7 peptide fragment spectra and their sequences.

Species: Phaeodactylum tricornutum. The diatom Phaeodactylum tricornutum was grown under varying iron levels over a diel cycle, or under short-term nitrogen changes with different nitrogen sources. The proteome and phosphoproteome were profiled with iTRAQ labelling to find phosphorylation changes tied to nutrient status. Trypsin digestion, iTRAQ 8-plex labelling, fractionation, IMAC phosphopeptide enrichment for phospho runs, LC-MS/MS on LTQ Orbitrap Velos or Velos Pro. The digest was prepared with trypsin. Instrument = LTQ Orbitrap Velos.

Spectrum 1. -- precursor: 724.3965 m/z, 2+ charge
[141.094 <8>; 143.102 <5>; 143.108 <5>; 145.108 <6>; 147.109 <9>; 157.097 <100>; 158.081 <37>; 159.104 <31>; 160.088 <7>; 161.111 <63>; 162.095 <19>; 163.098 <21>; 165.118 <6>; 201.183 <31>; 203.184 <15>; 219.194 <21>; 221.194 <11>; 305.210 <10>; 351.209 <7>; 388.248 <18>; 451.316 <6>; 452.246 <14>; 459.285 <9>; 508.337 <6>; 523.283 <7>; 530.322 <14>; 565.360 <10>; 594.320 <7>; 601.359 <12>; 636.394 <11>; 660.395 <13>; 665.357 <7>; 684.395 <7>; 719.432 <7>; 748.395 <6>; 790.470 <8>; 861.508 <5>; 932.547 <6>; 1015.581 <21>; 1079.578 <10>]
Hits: {"[iTRAQ8plex]-M[Oxidation]AAAM[Oxidation]AGGK[iTRAQ8plex]": "90%"}
Explained intensity: 24%
Protein: 40S ribosomal protein S25 (PTTT1_LOCUS7394, A0A8J9X164)
Location: 13-21
Order not fixed by the main ion series: none
Identified fragments: 452.25 is b1, 530.32 is b3-CH4SO, 601.36 is b4-CH4SO, 636.39 is y4, 305.21 is whole tag, 565.36 is y3, 459.29 is b2-CH4SO, 790.47 is y6-CH4SO, 523.28 is b2, 665.36 is b4, 719.43 is y5-CH4SO, 594.32 is b3, 508.34 is y2, 932.55 is y8-CH4SO, 451.32 is y1, 748.40 is b5-CH4SO, 861.51 is y7-CH4SO

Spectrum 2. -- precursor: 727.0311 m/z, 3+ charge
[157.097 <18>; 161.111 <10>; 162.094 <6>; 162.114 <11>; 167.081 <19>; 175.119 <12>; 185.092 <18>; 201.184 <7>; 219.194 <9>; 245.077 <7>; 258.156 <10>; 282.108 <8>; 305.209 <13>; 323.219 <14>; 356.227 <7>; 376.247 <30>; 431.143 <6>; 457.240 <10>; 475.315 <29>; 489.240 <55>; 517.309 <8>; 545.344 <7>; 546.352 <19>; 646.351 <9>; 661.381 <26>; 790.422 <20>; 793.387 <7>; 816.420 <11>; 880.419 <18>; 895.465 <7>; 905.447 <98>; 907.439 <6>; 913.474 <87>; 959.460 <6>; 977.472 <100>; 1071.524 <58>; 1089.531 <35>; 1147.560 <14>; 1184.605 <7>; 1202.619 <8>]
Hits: {"[iTRAQ8plex]-AVADEDPSIPSM[Oxidation]ELQTR": "99%"}
Explained intensity: 86%
Protein: Uncharacterized protein (PTTT1_LOCUS44295, A0A8J9X781)
Location: 237-253
Order not fixed by the main ion series: P7-S8, L14-T16
Identified fragments: 977.47 is y8, 905.45 is b6, 913.47 is y8-CH4SO, 1071.52 is b8-H2O, 489.24 is y8²⁺, 1089.53 is b8, 376.25 is b1, 475.32 is b2, 661.38 is b4, 790.42 is b5, 167.08 is internal PS-H2O, 546.35 is b3, 185.09 is internal PS, 880.42 is y7, 157.10 is internal PS-CO, 175.12 is y1, 816.42 is y7-CH4SO, 258.16 is y2-H2O, 457.24 is y8-CH4SO²⁺, 646.35 is y5, 1202.62 is b9, 517.31 is y4, 793.39 is y6, 1184.61 is b9-H2O, 245.08 is internal DE, 959.46 is y8-H2O, 431.14 is internal ADED

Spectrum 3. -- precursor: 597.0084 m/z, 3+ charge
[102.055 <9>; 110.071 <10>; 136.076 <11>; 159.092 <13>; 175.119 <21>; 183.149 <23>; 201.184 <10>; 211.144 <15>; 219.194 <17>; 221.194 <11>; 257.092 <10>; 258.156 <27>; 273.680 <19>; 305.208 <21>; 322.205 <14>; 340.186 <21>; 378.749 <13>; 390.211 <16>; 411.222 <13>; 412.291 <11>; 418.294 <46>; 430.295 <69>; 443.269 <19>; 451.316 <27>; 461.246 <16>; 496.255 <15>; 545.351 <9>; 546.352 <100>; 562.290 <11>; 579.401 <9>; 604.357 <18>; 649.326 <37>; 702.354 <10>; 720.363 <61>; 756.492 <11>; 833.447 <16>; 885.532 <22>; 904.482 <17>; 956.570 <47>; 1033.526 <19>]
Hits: {"[iTRAQ8plex]-LQPLEAIASTAGGTR": "99%"}
Explained intensity: 63%
Protein: Prolyl 4-hydroxylase alpha subunit domain-containing protein (PHATRDRAFT_31846, B7FPI2)
Location: 268-282
Order not fixed by the main ion series: P3-L4, G12-T14
Identified fragments: 546.35 is b2, 720.36 is y8, 956.57 is b6, 418.29 is b1, 649.33 is y7, 258.16 is y2-H2O, 183.15 is internal PL-CO, 885.53 is b5, 175.12 is y1, 340.19 is internal PLE, 1033.53 is y11, 904.48 is y10, 390.21 is y4, 833.45 is y9, 461.25 is y5, 211.14 is internal PL, 411.22 is internal PLEA, 562.29 is y6, 756.49 is b4, 702.35 is y8-H2O, 102.06 is Imm-E

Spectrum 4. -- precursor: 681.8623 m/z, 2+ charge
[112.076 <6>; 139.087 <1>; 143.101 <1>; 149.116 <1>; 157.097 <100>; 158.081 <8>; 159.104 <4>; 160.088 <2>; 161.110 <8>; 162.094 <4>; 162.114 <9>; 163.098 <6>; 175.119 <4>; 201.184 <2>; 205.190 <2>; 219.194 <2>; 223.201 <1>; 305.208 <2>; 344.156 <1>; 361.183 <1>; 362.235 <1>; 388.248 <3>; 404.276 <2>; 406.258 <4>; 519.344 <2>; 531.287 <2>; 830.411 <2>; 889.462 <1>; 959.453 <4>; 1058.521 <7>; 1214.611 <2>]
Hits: {"[iTRAQ8plex]-VENNAGIGER": "90%"}
Explained intensity: 9%
Protein: Pyruvate kinase (PK2, Q2TSW9)
Location: 181-190
Order not fixed by the main ion series: N3-A5, G8-E9
Identified fragments: 175.12 is y1, 959.45 is y9, 404.28 is b1, 830.41 is y8, 531.29 is y5, 344.16 is y3-NH3, 361.18 is y3, 889.46 is b6

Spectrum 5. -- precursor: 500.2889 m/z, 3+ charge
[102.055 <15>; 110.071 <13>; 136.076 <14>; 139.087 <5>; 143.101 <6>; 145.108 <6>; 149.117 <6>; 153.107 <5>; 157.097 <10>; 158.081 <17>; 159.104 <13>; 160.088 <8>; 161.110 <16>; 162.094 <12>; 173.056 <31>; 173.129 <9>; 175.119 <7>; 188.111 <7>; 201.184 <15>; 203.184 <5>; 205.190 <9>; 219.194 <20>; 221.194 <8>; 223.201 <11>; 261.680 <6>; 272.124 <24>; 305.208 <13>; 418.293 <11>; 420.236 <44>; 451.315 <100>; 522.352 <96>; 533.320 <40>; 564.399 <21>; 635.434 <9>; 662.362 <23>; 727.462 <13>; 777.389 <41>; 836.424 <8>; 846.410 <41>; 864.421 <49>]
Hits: {"[iTRAQ8plex]-DLEDSLAK[iTRAQ8plex]": "99%"}
Explained intensity: 60%
Protein: Calponin-homology (CH) domain-containing protein (PHATRDRAFT_45285, B7FX51)
Location: 493-500
Order not fixed by the main ion series: none
Identified fragments: 451.32 is y1, 522.35 is y2, 864.42 is b5, 420.24 is b1, 777.39 is b4, 846.41 is b5-H2O, 533.32 is b2, 662.36 is b3, 102.06 is Imm-E, 305.21 is whole tag, 635.43 is y3, 836.42 is a5, 261.68 is y2²⁺

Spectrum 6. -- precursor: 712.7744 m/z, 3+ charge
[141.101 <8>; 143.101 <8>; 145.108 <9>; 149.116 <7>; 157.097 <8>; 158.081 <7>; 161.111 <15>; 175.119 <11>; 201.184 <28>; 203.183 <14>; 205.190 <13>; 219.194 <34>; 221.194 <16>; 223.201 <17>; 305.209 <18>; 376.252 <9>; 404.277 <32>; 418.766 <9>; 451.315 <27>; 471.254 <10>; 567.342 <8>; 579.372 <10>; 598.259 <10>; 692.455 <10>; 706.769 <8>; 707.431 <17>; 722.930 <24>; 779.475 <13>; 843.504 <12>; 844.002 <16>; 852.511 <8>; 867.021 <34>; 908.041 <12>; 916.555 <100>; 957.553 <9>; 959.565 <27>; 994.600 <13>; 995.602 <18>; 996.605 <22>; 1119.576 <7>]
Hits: {"[iTRAQ8plex]-VYLRPGVGIGQLQK[iTRAQ8plex]": "90%"}
Explained intensity: 48%
Protein: 40S ribosomal protein S19 (PTTT1_LOCUS40327, A0A8J9X714)
Location: 68-81
Order not fixed by the main ion series: L3-R4, P5-Q11
Identified fragments: 916.56 is b5-NH3, 867.02 is y13²⁺, 404.28 is b1, 451.32 is y1, 722.93 is b11²⁺, 305.21 is whole tag, 844.00 is b13²⁺ isotope, 779.48 is b12²⁺, 843.50 is b13²⁺, 579.37 is y2, 692.46 is y3, 418.77 is b4²⁺, 706.77 is p-H2O³⁺, 567.34 is b2, 157.10 is internal GV

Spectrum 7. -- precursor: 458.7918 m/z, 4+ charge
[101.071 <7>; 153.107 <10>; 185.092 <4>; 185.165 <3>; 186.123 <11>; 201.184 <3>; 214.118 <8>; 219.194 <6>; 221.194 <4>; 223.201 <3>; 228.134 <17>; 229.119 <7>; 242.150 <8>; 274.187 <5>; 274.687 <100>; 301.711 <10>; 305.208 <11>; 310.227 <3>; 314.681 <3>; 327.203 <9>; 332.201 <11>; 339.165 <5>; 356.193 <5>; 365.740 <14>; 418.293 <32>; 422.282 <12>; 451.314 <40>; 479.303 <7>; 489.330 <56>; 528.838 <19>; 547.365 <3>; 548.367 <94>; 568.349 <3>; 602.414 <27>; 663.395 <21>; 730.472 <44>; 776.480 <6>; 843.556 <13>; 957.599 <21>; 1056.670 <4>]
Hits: {"[iTRAQ8plex]-LALQLNVIDPK[iTRAQ8plex]": "99%"}
Explained intensity: 82%
Protein: Mg-protoporphyrin IX chelatase (chlI, A0A6B9XTZ5)
Location: 27-37
Order not fixed by the main ion series: none
Identified fragments: 274.69 is y2²⁺, 548.37 is y2, 489.33 is b2, 730.47 is b4, 451.31 is y1, 418.29 is b1, 602.41 is b3, 957.60 is b6, 663.40 is y3, 228.13 is internal LN, 843.56 is b5, 305.21 is whole tag, 186.12 is internal NV-CO, 332.20 is y3²⁺, 327.20 is internal LNV, 242.15 is internal LQ, 214.12 is internal NV, 229.12 is internal ID, 101.07 is Imm-Q, 776.48 is y4, 356.19 is internal QLN, 1056.67 is b7